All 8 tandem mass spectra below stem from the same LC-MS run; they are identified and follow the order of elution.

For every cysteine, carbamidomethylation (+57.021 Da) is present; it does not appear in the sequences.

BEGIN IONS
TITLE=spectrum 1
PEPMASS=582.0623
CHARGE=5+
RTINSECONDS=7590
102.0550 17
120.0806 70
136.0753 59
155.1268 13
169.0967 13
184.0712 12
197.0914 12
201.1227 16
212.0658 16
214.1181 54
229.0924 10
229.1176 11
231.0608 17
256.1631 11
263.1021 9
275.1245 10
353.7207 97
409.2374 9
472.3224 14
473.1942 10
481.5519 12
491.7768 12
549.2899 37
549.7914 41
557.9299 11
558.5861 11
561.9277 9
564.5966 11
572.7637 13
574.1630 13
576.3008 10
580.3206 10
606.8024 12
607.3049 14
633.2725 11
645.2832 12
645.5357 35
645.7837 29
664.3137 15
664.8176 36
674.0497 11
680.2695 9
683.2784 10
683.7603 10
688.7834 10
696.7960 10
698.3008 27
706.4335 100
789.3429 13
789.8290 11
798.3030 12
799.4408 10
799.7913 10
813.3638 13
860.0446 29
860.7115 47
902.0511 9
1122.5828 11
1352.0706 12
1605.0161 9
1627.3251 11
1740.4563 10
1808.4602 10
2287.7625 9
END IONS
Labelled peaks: y4 = 472.3224; y6 = 706.4335; y6++ = 353.7207; y8++ = 491.7768; y9++ = 549.2899; y10++ = 606.8024; y11++ = 664.3137; y12+++ = 481.5519; y20+++ = 789.3429; y22+++ = 860.0446; b2 = 214.1181; b12++ = 696.7960; b14++ = 789.8290; y7-H2O++ = 409.2374; y14-NH3++ = 813.3638; b2-NH3 = 197.0914; internal NN = 229.0924; internal DD = 231.0608; internal DF = 263.1021; imm E = 102.0550; imm F = 120.0806; imm Y = 136.0753; y9++ 13C = 549.7914; y10++ 13C = 607.3049; y11++ 13C = 664.8176
Ranking:
* VNNPDNHAHYTEADDDDFEPHAIIR via the M+1 peak (90%)
Mods: none | Elemental formula: C124H177N37O45 | Explained intensity: 58% | Bond coverage: 11 of 24 | Species: Homo sapiens | Precursor neutral mass: 2905.275 Da (M+1 peak) | Order not fixed by the main ion series: V1-N2, P4-D5, N6-E12, F18-E19, P20-H21, A22-R25

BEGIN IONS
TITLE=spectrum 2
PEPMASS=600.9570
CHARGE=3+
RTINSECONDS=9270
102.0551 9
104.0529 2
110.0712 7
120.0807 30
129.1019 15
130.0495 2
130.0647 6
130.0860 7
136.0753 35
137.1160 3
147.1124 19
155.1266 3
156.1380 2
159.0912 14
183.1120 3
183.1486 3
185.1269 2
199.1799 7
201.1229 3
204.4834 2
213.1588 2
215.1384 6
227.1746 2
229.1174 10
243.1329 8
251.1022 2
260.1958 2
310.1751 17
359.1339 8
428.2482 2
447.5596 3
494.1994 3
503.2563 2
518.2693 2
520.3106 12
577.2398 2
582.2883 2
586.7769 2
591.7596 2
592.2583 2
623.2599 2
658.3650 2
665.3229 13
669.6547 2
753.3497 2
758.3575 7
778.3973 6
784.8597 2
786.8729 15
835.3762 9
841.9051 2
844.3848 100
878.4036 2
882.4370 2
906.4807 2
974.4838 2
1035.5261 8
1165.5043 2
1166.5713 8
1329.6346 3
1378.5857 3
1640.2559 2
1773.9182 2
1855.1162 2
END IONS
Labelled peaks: y1 = 147.1124; y2 = 310.1751; y4 = 520.3106; y6 = 778.3973; y8 = 1035.5261; y8++ = 518.2693; y9 = 1166.5713; y10 = 1329.6346; y10++ = 665.3229; y11++ = 758.3575; y12++ = 786.8729; y13++ = 844.3848; b2 = 229.1174; b11 = 1378.5857; y1-H2O = 129.1019; y1-NH3 = 130.0860; y13-H2O++ = 835.3762; a2 = 201.1229; internal N[+0.9840]GW = 359.1339; imm E = 102.0551; imm M = 104.0529; imm Y = 136.0753; imm W = 159.0912
Ranking:
* LN[+0.9840]GWYMEKEEPIYK (99%)
Mods: deamidation on N2 | Elemental formula: C84H121N17O25S | Explained intensity: 70% | Bond coverage: 11 of 13 | Species: Homo sapiens | Precursor neutral mass: 1799.849 Da | Order not fixed by the main ion series: E7-K8

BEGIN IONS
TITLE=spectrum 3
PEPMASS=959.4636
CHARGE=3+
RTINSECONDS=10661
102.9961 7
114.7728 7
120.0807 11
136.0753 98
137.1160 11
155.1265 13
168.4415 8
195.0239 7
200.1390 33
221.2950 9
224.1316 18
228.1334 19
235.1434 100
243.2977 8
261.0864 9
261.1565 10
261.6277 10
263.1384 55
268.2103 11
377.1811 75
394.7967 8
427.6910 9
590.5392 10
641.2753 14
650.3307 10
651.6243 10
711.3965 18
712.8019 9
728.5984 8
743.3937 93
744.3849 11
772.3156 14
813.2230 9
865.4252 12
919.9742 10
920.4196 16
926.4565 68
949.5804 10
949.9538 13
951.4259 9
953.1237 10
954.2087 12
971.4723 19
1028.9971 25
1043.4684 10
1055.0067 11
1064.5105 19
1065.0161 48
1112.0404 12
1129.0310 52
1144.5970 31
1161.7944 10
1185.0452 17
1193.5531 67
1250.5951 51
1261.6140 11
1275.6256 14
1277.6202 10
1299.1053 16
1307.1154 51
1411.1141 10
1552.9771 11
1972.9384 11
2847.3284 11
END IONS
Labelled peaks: y2 = 261.1565; y16++ = 971.4723; y17++ = 1028.9971; y18++ = 1064.5105; y19++ = 1129.0310; y20++ = 1193.5531; y22++ = 1307.1154; b2 = 263.1384; b3 = 377.1811; y20-NH3++ = 1185.0452; b22-H2O++ = 1299.1053; a2 = 235.1434; prec-H2O+++ = 953.1237; internal NL-CO = 200.1390; internal NL = 228.1334; imm Y = 136.0753; y18++ 13C = 1065.0161
Ranking:
* YVNLEEADNQTLDSYRNEIAYLNK via the M+1 peak (90%)
Mods: none | Elemental formula: C125H191N33O45 | Explained intensity: 50% | Bond coverage: 8 of 23 | Species: Homo sapiens | Precursor neutral mass: 2875.369 Da (M+1 peak) | Order not fixed by the main ion series: Y1-V2, N9-L22, N23-K24

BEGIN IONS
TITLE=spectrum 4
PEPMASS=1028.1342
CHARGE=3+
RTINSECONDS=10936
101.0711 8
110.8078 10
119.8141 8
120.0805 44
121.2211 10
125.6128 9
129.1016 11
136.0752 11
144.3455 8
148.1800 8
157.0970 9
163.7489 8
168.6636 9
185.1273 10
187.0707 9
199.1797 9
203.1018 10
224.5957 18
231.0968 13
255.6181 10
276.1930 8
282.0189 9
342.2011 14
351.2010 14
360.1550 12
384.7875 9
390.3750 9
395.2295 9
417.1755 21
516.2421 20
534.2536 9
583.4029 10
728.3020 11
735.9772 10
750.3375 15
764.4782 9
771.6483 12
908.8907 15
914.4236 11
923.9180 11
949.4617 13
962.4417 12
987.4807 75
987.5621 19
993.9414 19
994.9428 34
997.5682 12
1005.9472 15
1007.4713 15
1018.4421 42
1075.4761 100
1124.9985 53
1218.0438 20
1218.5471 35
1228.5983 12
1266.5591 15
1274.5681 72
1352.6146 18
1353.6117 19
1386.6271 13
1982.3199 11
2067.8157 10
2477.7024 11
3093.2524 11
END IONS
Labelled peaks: y3 = 351.2010; y13++ = 750.3375; y16++ = 908.8907; y18++ = 993.9414; y19++ = 1075.4761; y20++ = 1124.9985; y23++ = 1274.5681; y25++ = 1352.6146; b2 = 231.0968; b5 = 534.2536; y1-H2O = 129.1016; b3-H2O = 360.1550; b4-H2O = 417.1755; b5-H2O = 516.2421; a2 = 203.1018; internal GV = 157.0970; internal DA = 187.0707; imm F = 120.0805; imm Y = 136.0752
Ranking:
* ETFGVNNAVYGIDAMNPSSRDDFTEFGK via the M+1 peak (90%)
Mods: none | Elemental formula: C134H197N35O47S | Explained intensity: 42% | Bond coverage: 9 of 27 | Species: Homo sapiens | Precursor neutral mass: 3081.381 Da (M+1 peak) | Order not fixed by the main ion series: E1-T2, G4-V5, N6-A8, G11-I12, D13-M15, N16-E25, F26-K28

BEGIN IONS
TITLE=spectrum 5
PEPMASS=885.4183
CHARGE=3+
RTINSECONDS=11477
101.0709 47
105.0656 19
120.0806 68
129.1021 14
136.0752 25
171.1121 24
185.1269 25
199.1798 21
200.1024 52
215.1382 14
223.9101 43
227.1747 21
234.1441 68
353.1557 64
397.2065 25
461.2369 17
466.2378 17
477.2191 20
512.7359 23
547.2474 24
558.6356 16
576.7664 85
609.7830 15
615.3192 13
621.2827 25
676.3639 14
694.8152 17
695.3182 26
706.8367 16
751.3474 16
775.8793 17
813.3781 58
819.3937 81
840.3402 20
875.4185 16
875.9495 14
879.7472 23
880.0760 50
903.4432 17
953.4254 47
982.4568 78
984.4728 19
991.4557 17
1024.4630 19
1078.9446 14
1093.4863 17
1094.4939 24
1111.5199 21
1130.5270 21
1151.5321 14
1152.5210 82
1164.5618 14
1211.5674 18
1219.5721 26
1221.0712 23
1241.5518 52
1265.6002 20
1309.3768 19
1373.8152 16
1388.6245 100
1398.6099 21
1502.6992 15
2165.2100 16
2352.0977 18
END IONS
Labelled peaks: y2 = 234.1441; y3 = 397.2065; y7 = 819.3937; y8 = 982.4568; y10 = 1241.5518; y10++ = 621.2827; y11 = 1388.6245; y11++ = 694.8152; y12++ = 751.3474; y19++ = 1094.4939; y21++ = 1219.5721; y21+++ = 813.3781; b3 = 353.1557; b4 = 466.2378; b8 = 840.3402; b9 = 953.4254; b9++ = 477.2191; b10 = 1024.4630; b10++ = 512.7359; b11 = 1152.5210; b11++ = 576.7664; b12 = 1265.6002; b13++ = 706.8367; y1-H2O = 129.1021; y9-NH3 = 1093.4863; y9-NH3++ = 547.2474; y17-H2O++ = 984.4728; internal GL = 171.1121; internal LA = 185.1269; internal AQ = 200.1024; imm Q = 101.0709; imm F = 120.0806; imm Y = 136.0752; y11++ 13C = 695.3182
Ranking:
* SQHLDSDGLAQIFMQYGDHLYSK via the M+1 peak (90%)
Mods: none | Elemental formula: C117H173N31O38S | Explained intensity: 70% | Bond coverage: 13 of 22 | Species: Homo sapiens | Precursor neutral mass: 2653.233 Da (M+1 peak) | Order not fixed by the main ion series: S1-Q2, D5-G8, M14-Q15, G17-L20, S22-K23

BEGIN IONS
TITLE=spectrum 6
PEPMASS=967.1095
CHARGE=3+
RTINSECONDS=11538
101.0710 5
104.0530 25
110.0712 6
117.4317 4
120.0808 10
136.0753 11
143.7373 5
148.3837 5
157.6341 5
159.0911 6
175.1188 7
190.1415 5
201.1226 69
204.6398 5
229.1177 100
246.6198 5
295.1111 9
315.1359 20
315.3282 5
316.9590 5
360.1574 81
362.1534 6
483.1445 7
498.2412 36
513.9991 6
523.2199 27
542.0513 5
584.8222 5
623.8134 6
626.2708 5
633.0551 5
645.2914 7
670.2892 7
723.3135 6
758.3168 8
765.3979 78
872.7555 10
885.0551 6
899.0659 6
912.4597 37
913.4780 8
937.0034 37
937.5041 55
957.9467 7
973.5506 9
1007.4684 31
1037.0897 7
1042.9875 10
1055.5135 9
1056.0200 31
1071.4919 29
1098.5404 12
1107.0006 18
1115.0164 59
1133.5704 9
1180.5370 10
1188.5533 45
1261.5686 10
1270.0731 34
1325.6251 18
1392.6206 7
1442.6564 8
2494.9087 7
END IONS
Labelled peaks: y1 = 175.1188; y4 = 498.2412; y7 = 765.3979; y8 = 912.4597; y9 = 1098.5404; y12 = 1442.6564; y18++ = 1007.4684; y19++ = 1042.9875; y20++ = 1071.4919; y21++ = 1115.0164; y22++ = 1188.5533; y23++ = 1270.0731; b2 = 229.1177; b3 = 360.1574; b4 = 523.2199; b5 = 670.2892; y23-NH3++ = 1261.5686; a2 = 201.1226; internal MY = 295.1111; imm Q = 101.0710; imm M = 104.0530; imm H = 110.0712; imm F = 120.0808; imm Y = 136.0753; imm W = 159.0911
Ranking:
* DLMYFSGATGENGIEQSWFPAVGHER via the M+1 peak (90%)
Mods: none | Elemental formula: C129H184N34O41S | Explained intensity: 66% | Bond coverage: 13 of 25 | Species: Homo sapiens | Precursor neutral mass: 2898.307 Da (M+1 peak) | Order not fixed by the main ion series: D1-L2, T9-I14, E15-S17, P20-V22, G23-E25

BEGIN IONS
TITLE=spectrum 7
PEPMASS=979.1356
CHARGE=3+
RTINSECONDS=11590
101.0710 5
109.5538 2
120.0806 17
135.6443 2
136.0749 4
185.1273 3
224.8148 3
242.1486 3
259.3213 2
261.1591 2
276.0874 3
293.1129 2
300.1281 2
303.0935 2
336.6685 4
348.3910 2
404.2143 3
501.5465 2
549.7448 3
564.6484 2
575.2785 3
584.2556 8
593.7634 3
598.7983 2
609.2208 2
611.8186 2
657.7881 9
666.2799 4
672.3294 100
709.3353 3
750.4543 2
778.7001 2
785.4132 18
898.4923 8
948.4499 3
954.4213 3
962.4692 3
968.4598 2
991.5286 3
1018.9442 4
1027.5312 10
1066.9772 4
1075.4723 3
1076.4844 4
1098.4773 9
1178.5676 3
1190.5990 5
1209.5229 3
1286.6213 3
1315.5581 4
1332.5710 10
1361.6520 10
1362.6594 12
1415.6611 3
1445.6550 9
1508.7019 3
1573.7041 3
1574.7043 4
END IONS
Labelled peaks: y3 = 404.2143; y5 = 575.2785; y6 = 672.3294; y6++ = 336.6685; y7 = 785.4132; y8 = 898.4923; y9 = 1027.5312; y10 = 1190.5990; y12 = 1361.6520; b6 = 666.2799; b10 = 1098.4773; b10++ = 549.7448; b12 = 1332.5710; b13 = 1445.6550; b14 = 1573.7041; b17++ = 954.4213; b18++ = 1018.9442; b19++ = 1075.4723; y11-H2O = 1286.6213; b11-H2O++ = 584.2556; b12-NH3 = 1315.5581; b12-H2O++ = 657.7881; b19-NH3++ = 1066.9772; internal LQ = 242.1486; internal FL = 261.1591; internal YE = 293.1129; internal QGN = 300.1281; imm Q = 101.0710; imm F = 120.0806; imm Y = 136.0749; y12 13C = 1362.6594; b14 13C = 1574.7043
Ranking:
* EGQHDVFGDISFLQGNYELLPGNQEK via the M+1 peak (90%)
Mods: none | Elemental formula: C130H192N34O44 | Explained intensity: 81% | Bond coverage: 12 of 25 | Species: Homo sapiens | Precursor neutral mass: 2934.385 Da (M+1 peak) | Order not fixed by the main ion series: E1-V6, F7-I10, S11-F12, G15-N16, G22-N23, Q24-K26

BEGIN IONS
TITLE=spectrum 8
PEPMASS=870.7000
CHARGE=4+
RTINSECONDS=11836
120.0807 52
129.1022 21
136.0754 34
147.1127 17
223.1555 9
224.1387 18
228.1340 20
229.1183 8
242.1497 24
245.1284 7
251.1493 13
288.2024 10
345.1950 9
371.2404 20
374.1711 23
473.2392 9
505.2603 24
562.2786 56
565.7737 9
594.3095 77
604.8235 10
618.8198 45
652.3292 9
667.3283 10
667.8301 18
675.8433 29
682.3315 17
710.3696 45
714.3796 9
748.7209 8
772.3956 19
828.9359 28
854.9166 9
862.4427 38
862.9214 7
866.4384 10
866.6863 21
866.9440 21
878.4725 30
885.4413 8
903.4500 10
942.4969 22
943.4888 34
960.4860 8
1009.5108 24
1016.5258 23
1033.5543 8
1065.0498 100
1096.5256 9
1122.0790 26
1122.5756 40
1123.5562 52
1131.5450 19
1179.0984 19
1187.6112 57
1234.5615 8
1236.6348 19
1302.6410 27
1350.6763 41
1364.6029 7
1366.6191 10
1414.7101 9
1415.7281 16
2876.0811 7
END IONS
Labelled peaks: y1 = 147.1127; y10 = 1187.6112; y10++ = 594.3095; y11 = 1302.6410; y12 = 1415.7281; y13++ = 772.3956; y14++ = 828.9359; y15++ = 878.4725; y17++ = 1016.5258; y18++ = 1065.0498; y18+++ = 710.3696; y19++ = 1122.0790; y29+++ = 1122.5756; b3 = 371.2404; b8 = 862.4427; b9 = 1009.5108; b9++ = 505.2603; b10 = 1123.5562; b10++ = 562.2786; b11 = 1236.6348; b11++ = 618.8198; b12 = 1350.6763; b12++ = 675.8433; y1-H2O = 129.1022; b12-NH3++ = 667.3283; b16-NH3++ = 903.4500; internal NL = 228.1340; internal EV = 229.1183; internal LQ = 242.1497; internal PF = 245.1284; internal PFE = 374.1711; internal PFEV = 473.2392; internal PFEVLQ = 714.3796; imm F = 120.0807; imm Y = 136.0754; b12-NH3++ 13C = 667.8301
Ranking:
* LTRPGSSYFNLNPFEVLQIDPEVTDEEIKK via the M+1 peak (90%)
Mods: none | Elemental formula: C157H244N38O51 | Explained intensity: 76% | Bond coverage: 15 of 29 | Species: Homo sapiens | Precursor neutral mass: 3478.771 Da (M+1 peak) | Order not fixed by the main ion series: T2-R3, P4-Y8, F14-E15, P21-K29

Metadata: The sample originates from Homo sapiens. Recorded for this sample: material: cells; strain: 143B.TK- and its rho0 derivative (mixed); method: SILAC labelling, Q Exactive; silac mix: rho0 cells versus parental 143B.TK- cells; fraction: pH 4. The protease here was trypsin. The experiment used HCD for fragmentation.